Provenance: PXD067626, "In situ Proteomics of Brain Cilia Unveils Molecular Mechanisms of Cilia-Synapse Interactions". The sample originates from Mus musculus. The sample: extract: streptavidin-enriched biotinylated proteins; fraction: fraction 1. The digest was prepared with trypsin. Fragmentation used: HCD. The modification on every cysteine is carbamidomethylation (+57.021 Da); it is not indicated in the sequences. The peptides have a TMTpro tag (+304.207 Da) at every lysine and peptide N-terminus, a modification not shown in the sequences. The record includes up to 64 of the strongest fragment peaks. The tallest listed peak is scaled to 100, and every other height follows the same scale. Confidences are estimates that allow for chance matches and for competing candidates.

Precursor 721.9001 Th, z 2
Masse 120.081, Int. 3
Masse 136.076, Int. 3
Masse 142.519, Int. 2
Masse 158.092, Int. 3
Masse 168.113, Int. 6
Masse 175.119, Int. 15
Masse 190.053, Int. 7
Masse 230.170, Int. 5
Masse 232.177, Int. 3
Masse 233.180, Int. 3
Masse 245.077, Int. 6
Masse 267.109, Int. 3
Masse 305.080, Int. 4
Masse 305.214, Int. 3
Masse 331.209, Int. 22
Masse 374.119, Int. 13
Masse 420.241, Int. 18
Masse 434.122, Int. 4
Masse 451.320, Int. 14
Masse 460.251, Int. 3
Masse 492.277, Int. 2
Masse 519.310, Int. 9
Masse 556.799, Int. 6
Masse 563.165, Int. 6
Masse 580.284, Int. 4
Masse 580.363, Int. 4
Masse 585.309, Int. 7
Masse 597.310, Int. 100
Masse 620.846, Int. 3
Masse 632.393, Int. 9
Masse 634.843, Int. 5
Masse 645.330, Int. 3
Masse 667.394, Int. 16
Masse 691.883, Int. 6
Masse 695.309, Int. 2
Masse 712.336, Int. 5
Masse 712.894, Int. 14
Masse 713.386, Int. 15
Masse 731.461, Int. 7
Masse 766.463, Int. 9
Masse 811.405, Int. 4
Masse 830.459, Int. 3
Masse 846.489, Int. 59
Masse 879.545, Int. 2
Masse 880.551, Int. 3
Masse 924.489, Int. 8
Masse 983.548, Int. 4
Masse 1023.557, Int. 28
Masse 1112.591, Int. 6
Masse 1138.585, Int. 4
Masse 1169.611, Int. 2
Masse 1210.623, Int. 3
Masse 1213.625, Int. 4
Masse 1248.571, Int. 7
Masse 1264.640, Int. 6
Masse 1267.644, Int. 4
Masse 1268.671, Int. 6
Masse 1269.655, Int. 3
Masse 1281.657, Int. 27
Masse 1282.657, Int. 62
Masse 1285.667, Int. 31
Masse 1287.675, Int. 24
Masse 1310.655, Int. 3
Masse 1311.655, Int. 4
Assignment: DVLVDHEGVR
Confidence: 0.99
Chemical formula: C56[13C]7H104N16[15N]2O20
Calculated mass: 1441.7850 Da
Share of listed intensity explained: 55%
Bonds covered: 9 of 9
Protein match: Queuosine 5'-phosphate N-glycosylase/hydrolase (QNG1, G3X8U3)
Species: Mus musculus
Peaks accounted for:
175.119	y1
331.209	y3
460.251	y4
597.310	y5
712.336	y6
811.405	y7
924.489	y8
1023.557	y9
420.241	b1
519.310	b2
632.393	b3
731.461	b4
846.489	b5
983.548	b6
492.277	b6^2
1112.591	b7
556.799	b7^2
1169.611	b8
585.309	b8^2
1268.671	b9
634.843	b9^2
158.092	y1-17
580.284	y5-17
695.309	y6-17
712.894	precursor-18^2
713.386	precursor-17^2
267.109	HE internal
305.214	cleaved tag